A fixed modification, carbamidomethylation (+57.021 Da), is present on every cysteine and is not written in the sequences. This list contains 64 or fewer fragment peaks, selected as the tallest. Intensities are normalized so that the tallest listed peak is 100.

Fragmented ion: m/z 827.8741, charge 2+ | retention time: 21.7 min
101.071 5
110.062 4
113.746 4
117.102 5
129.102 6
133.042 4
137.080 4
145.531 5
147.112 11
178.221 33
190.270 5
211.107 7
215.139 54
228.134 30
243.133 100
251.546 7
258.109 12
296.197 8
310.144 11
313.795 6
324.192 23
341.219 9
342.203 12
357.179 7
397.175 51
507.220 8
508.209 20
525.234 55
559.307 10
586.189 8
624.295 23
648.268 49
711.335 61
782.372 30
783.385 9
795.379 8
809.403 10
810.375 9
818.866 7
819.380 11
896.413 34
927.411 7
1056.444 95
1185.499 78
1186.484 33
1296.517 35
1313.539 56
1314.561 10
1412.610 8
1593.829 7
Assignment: ELVQECNASVQSM[+31.9898]K
Estimated probability: 0.90
PTMs: dioxidation on M13; Calculated monoisotopic mass: 1653.7338 Da; Precursor error: -0.1 ppm; Explained intensity: 87%; Neutral mass: 1653.734 Da
Marked peaks: 147.112 = y1; 310.144 = y2; 397.175 = y3; 525.234 = y4; 624.295 = y5; 711.335 = y6; 782.372 = y7; 896.413 = y8; 1056.444 = y9; 1185.499 = y10; 1313.539 = y11; 1412.610 = y12; 243.133 = b2; 342.203 = b3; 129.102 = y1-H2O; 507.220 = y4-H2O; 508.209 = y4-NH3; 1296.517 = y11-NH3; 648.268 = y11-H2O++; 324.192 = b3-H2O; 215.139 = a2; 818.866 = parent-H2O++; 228.134 = internal VQ; 258.109 = internal QE; 341.219 = internal LVQ; 357.179 = internal VQE; 101.071 = Q immonium; 133.042 = C(cam) immonium; 783.385 = y7 isotope; 819.380 = parent-H2O++ isotope; 1186.484 = y10 isotope; 1314.561 = y11 isotope

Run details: The sample: run type: standard; material: synthetic tryptic peptide pool. Fragmentation by HCD; spectra measured on Orbitrap Fusion ETD. Material: synthetic peptides.